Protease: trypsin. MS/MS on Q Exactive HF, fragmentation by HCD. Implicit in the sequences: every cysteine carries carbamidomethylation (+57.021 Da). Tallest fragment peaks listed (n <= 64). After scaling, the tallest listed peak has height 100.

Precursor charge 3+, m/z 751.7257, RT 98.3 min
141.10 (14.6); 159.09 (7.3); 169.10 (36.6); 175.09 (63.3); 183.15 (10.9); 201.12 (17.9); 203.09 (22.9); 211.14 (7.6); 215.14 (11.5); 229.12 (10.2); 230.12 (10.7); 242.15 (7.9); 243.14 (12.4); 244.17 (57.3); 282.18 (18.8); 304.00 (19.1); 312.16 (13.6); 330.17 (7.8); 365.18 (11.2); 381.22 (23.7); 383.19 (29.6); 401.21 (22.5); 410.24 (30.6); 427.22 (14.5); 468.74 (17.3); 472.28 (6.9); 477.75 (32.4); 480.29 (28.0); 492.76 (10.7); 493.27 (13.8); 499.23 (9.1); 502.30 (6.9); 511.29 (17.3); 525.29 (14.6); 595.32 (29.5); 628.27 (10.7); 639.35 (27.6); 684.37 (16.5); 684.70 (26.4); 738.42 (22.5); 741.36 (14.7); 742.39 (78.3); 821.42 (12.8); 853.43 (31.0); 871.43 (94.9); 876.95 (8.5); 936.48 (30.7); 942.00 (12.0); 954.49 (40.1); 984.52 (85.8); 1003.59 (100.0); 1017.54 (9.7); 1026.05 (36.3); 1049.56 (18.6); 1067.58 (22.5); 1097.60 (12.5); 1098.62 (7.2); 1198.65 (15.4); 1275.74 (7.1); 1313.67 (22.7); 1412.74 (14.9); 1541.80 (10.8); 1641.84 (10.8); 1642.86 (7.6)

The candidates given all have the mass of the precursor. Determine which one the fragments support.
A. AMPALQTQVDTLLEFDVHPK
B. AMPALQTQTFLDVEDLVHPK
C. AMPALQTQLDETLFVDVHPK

A fits best.

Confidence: very strong
Marked peaks:
  141.10 PA-CO internal
  169.10 PA internal
  175.09 a(2)+
  203.09 b(2)+
  215.14 TL internal
  230.12 QT internal
  242.15 LQ internal
  243.14 LE internal
  244.17 y(2)+
  282.18 PAL internal
  312.16 DTL-H2O internal
  330.17 DTL internal
  381.22 y(3)+
  410.24 PALQ internal
  480.29 y(4)+
  492.76 y(8)++
  499.23 FDVH internal
  511.29 PALQT internal
  595.32 y(5)+
  639.35 PALQTQ internal
  684.37 y(18)+++
  684.70 y(18)+++ isotope
  742.39 y(6)+
  821.42 y(14)++
  871.43 y(7)+
  876.95 y(15)-NH3++
  942.00 y(16)++
  984.52 y(8)+
  1017.54 y(18)-NH3++
  1026.05 y(18)++
  1097.60 y(9)+
  1198.65 y(10)+
  1313.67 y(11)+
  1412.74 y(12)+
  1641.84 y(14)+